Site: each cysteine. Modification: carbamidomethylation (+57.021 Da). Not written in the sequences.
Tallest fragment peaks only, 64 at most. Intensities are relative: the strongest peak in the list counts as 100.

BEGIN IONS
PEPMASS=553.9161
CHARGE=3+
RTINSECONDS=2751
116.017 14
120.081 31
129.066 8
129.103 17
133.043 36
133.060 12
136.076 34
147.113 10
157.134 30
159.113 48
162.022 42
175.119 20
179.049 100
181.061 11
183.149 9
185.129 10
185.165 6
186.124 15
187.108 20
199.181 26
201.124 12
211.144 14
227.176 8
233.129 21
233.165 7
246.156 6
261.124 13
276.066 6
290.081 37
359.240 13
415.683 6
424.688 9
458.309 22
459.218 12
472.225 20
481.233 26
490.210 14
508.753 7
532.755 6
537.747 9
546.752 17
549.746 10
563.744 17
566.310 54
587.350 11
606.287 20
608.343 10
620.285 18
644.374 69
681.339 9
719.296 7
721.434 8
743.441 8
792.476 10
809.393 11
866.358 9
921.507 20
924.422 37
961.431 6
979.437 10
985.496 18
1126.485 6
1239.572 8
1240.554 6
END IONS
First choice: IPYPHDHTMFLEC, favoured, 80% / something unlisted, outside chance, 20%
Precursor neutral mass: 1658.726 Da
Ion assignments:
immonium F	120.081
immonium C(cam)	133.043
immonium Y	136.076
y1	179.049
a2	183.149
b2	211.144
y2-H2O	290.081
b8-H2O++	472.225
b8++	481.233
b9-H2O++	537.747
b9++	546.752
b10++	620.285
internal PHDHTM	719.296
b10	1239.572

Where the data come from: Cleaved with trypsin. Ion dissociation was performed by HCD.